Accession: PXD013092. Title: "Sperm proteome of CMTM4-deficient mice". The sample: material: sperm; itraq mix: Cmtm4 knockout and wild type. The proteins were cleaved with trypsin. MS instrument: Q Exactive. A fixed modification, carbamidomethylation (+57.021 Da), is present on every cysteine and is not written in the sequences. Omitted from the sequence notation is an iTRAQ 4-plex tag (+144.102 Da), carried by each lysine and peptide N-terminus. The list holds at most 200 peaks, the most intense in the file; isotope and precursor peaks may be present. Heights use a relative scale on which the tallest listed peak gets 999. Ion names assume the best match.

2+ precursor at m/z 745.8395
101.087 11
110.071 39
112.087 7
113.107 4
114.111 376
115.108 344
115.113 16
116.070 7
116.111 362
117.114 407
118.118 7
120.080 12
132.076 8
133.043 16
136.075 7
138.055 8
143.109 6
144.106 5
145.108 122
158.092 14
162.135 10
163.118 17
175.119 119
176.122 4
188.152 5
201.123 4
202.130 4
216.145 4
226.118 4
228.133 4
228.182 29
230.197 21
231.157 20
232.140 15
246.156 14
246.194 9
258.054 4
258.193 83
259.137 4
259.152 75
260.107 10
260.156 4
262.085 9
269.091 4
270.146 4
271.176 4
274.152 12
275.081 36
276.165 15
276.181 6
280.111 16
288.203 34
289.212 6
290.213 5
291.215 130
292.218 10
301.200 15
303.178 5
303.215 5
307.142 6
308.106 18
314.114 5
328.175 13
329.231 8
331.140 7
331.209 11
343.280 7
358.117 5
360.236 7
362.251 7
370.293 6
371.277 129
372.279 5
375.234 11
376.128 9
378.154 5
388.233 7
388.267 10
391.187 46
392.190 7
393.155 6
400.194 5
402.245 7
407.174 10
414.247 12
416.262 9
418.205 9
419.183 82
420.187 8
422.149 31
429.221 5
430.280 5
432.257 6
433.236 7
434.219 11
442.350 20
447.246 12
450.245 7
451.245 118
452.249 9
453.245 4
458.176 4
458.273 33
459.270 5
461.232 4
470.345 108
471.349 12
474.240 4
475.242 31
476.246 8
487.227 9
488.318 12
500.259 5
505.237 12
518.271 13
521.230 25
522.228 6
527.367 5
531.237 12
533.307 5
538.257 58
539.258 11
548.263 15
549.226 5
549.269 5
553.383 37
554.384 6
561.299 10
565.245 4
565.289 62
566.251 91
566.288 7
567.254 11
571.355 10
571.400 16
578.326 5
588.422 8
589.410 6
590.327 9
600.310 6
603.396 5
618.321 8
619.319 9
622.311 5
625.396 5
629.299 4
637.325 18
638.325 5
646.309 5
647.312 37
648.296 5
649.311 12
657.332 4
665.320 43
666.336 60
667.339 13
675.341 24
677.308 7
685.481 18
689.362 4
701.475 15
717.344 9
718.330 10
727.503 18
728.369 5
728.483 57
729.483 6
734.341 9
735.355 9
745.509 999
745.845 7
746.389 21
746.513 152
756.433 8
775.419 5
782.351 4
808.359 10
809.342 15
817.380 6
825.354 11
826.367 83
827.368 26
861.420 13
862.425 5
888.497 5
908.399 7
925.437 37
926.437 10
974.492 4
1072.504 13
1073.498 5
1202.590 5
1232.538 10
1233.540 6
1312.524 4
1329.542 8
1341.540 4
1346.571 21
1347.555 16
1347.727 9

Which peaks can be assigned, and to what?
m/z 291.215: y1
m/z 451.245: y2
m/z 565.289: y3
m/z 666.336: y4
m/z 826.367: y5
m/z 925.437: y6
m/z 1072.504: y7
m/z 1232.538: y8
m/z 259.152: b1
m/z 419.183: b2
m/z 566.251: b3
m/z 665.320: b4
m/z 825.354: b5
m/z 433.236: y2-H2O
m/z 434.219: y2-NH3
m/z 548.263: y3-NH3
m/z 649.311: y4-NH3
m/z 808.359: y5-H2O
m/z 809.342: y5-NH3
m/z 549.226: b3-NH3
m/z 647.312: b4-H2O
m/z 648.296: b4-NH3
m/z 231.157: a1
m/z 391.187: a2
m/z 538.257: a3
m/z 637.325: a4
m/z 745.845: p(2+)
m/z 358.117: CTN-H2O internal
m/z 376.128: CTN internal
m/z 407.174: CFV internal
m/z 120.080: F immonium
m/z 133.043: C(cam) immonium
m/z 145.108: intact tag
m/z 114.111: reporter
m/z 115.108: reporter
m/z 115.113: reporter
m/z 116.111: reporter
m/z 117.114: reporter
m/z 118.118: reporter iso1
m/z 260.156: b1 iso1
m/z 292.218: y1 iso1
m/z 392.190: a2 iso1
m/z 420.187: b2 iso1
m/z 452.249: y2 iso1
m/z 539.258: a3 iso1
m/z 549.269: y3-NH3 iso1
m/z 566.288: y3 iso1
m/z 567.254: b3 iso1
m/z 638.325: a4 iso1
m/z 667.339: y4 iso1
m/z 827.368: y5 iso1
m/z 926.437: y6 iso1
m/z 1073.498: y7 iso1
m/z 1233.540: y8 iso1

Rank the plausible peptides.
* NCFVCTNCK [0.99]

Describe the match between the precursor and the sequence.
The theoretical m/z is 745.8433, which gives an error of -5.0 ppm.

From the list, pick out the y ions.
y1, y2, y3, y4, y5, y6, y7 and y8.

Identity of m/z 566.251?
The identity of the m/z 566.251 peak is b3: the first 3 residues (NCF), charge 1+.